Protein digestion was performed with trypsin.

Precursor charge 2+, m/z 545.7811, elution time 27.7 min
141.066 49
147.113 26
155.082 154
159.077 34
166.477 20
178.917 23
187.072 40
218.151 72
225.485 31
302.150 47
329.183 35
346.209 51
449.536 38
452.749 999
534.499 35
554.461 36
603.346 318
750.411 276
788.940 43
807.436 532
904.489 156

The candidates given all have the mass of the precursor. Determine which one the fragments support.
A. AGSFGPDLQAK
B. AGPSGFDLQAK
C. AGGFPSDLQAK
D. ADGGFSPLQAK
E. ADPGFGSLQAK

Option: E; peptide: ADPGFGSLQAK.

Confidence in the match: 0.99
Identified fragments: {"y_1": 147.113, "int. PG": 155.082, "a_2": 159.077, "b_2": 187.072, "y_2": 218.151, "int. PGF": 302.150, "y_3-NH3": 329.183, "y_3": 346.209, "y_9^2+": 452.749, "y_6": 603.346, "y_7": 750.411, "y_8": 807.436, "y_9": 904.489}